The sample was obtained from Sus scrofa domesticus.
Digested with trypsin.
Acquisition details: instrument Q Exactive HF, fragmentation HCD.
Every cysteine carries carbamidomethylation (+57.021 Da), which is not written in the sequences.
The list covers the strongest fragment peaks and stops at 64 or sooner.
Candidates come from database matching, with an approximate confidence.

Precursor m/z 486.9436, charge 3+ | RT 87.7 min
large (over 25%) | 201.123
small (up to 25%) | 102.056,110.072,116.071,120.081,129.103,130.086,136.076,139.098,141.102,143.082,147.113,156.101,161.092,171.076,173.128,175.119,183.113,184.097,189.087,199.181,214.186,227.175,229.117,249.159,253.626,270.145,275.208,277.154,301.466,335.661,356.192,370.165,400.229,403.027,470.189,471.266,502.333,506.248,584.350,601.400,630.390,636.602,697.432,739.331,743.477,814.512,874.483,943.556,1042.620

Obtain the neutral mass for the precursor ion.
1457.809 Da = 3 × (m/z − 1.00728).

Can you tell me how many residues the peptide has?
13 amino acid residues.

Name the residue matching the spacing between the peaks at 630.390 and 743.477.
Taking the difference yields 113.087, in agreement with leucine or isoleucine (L/I), residue mass 113.084.

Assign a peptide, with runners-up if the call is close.
DLSTVEALQNLKK - 99%

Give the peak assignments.
102.056 immonium E | 129.103 y1-H2O+ | 130.086 y1-NH3+ | 147.113 y1+ | 161.092 ST-CO internal | 171.076 ST-H2O internal | 189.087 ST internal | 201.123 a2+ | 229.117 b2+ | 275.208 y2+ | 356.192 LQN internal | 502.333 y4+ | 630.390 y5+ | 743.477 y6+ | 814.512 y7+ | 943.556 y8+ | 1042.620 y9+

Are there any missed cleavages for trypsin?
The sequence shows 1: after K12.

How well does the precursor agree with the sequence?
We calculate m/z 486.9436, so the error is 0.0 ppm.

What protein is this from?
Acidic leucine-rich nuclear phosphoprotein 32 family member (ANP32E, A0A4X1SHE0), residues 102 to 114 (other genes whose proteins hold it: 4).

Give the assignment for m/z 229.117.
m/z 229.117: b2+, the first 2 residues (DL), charge 1+.